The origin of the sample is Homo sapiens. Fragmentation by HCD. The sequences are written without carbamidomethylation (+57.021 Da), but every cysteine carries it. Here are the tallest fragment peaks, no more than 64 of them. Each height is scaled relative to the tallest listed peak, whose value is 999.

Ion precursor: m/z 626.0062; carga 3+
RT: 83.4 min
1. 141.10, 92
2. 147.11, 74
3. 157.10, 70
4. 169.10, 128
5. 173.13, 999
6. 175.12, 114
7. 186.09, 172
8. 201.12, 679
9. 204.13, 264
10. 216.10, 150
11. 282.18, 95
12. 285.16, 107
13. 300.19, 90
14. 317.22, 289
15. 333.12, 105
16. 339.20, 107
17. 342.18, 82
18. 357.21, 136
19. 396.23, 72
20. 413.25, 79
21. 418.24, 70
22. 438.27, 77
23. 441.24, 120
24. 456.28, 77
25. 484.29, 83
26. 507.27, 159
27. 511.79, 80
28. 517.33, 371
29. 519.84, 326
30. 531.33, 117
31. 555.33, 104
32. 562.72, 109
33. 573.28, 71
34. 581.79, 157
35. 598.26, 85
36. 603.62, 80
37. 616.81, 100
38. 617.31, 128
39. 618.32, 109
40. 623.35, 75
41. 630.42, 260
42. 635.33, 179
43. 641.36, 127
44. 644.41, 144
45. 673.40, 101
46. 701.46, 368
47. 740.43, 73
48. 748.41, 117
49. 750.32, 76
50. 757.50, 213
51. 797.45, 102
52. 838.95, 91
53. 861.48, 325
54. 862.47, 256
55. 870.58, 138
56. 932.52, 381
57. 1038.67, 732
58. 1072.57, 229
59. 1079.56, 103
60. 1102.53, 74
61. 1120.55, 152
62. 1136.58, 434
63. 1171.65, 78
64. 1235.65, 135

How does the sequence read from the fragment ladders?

The neutral mass is 1874.997 Da for the 3+ precursor at m/z 626.0062.

y series, read from the C-terminus, starting from water plus a proton (19.018):
y1 147.11: +128.09 = K
y2 204.13: +57.02 = G
y3 317.22: +113.09 = L/I
y5 517.33: +200.11 = a gap that may be L/I + S, or T + V (this step gives no order)
y6 630.42: +113.09 = L/I
y7 701.46: +71.04 = A
y8 861.48: +160.02 = C(+57.02)
y9 932.52: +71.04 = A
y10 1079.56: +147.04 = M(+15.99)
y11 1136.58: +57.02 = G
y12 1235.65: +99.07 = V
Taking the last y ion from MH+ leaves 640.35 = a gap, not read here

From the N-terminus, the b series, with one proton (1.007) as its origin:
b2 201.12: +200.11 = a gap that may be L/I + S, or T + V (this step gives no order)
b3 300.19: +99.07 = V
b4 357.21: +57.02 = G
b5 456.28: +99.07 = V
b7 641.36: +185.08 = a gap that may be A + N, or G + Q (this step gives no order)
b8 740.43: +99.07 = V
b9 797.45: +57.02 = G

Reading, N- to C-terminus: [gap 200.11]VGV[gap 185.08]VGM(+15.99)ACAL[gap 200.11]LGK (unresolved stretches are given as masses). Any L could be I.

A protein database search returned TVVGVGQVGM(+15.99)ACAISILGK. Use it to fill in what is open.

200.11 = TV (calculated 200.116)
185.08 = GQ (calculated 185.080)
200.11 = SI (calculated 200.116)
Its calculated mass is 1874.996 Da, and the precursor gives 1874.997.

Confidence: very high, 99%
Peak identities: a2 173.13; b2 201.12; y11 1136.58; y9 932.52; y5 517.33; y7 701.46; y8 861.48; y3 317.22; y2 204.13; y6 630.42; int. GQ 186.09; b4 357.21; y12 1235.65; b7 641.36; b4-H2O 339.20; int. VGQ 285.16; y10 1079.56; b9 797.45; b3-H2O 282.18; b3 300.19; int. GVGQ 342.18; y12-CH4SO 1171.65; b5 456.28; b5-H2O 438.27; b7-H2O 623.35; y1 147.11; b8 740.43; int. VG 157.10